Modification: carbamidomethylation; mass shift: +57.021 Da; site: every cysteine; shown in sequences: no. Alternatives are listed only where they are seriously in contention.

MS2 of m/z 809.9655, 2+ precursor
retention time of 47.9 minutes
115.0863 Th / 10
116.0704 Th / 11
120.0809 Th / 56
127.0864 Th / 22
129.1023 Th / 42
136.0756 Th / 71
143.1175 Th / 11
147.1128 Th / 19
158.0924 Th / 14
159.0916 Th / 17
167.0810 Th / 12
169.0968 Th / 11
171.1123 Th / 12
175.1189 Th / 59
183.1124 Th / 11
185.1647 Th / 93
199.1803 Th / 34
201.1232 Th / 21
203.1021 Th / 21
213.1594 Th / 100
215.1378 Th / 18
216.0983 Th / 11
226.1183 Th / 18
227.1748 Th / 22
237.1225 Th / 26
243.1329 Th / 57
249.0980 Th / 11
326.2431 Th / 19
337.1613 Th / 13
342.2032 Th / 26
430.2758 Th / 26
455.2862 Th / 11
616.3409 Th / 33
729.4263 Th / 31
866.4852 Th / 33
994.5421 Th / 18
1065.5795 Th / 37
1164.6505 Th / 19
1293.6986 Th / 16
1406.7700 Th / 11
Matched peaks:
mz,ion
175.1189,y1 +R
430.2758,y4 +GVV
616.3409,y6 +GE
729.4263,y7 +L
866.4852,y8 +H
994.5421,y9 +Q
1065.5795,y10 +A
1164.6505,y11 +V
1293.6986,y12 +E
1406.7700,y13 +L
213.1594,b2 +LV
326.2431,b3 +L
455.2862,b4 +E
158.0924,y1-17
185.1647,a2
143.1175,internal VA-28
171.1123,internal VA
215.1378,internal LE-28
243.1329,internal LE
337.1613,internal AQH
342.2032,internal VLE
Leading candidate: LVLEVAQHLGEGVVR
Reliability: high, 99%
Lower-ranked matches: none in contention
Mass error: -2.3 ppm | Intensity explained: 60% | Backbone bonds with an ion: 10 of 14 | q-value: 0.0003 | Neutral mass: 1617.916 Da | Order taken from the database: L1-V2, G10-E11, G12-V14

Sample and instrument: enzyme=trypsin. Precursor fragmentation: HCD.